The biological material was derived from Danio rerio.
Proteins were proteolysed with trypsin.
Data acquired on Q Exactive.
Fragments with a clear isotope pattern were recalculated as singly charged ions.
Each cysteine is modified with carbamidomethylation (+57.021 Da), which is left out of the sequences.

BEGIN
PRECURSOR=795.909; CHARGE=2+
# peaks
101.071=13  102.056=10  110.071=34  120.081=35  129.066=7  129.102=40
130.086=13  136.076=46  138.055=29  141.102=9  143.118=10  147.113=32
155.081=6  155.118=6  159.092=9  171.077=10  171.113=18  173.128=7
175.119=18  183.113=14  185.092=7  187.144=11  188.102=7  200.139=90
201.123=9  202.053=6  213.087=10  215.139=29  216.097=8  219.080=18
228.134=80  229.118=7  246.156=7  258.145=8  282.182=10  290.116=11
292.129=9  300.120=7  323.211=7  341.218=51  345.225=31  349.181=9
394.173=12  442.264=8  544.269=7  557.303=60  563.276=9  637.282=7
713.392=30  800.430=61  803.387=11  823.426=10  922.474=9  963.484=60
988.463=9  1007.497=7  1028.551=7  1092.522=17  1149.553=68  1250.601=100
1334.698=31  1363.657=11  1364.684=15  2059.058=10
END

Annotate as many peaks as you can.
y1 = 175.12, y2 = 246.16, y3 = 345.23, y5 = 557.30, y7 = 713.39, y8 = 800.43, y9 = 963.48, y10 = 1092.52, y11 = 1149.55, y12 = 1250.60, b2 = 228.13, b3 = 341.22, b4 = 442.26, b3-18 = 323.21, a2 = 200.14, internal VA-28 = 143.12, internal VA = 171.11, internal PD-28 = 185.09, internal LT-28 = 187.14, internal PD = 213.09, internal LT = 215.14, E immonium = 102.06, Y immonium = 136.08

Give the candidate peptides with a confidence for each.
NLLTGEYSGVPDVAR - 99%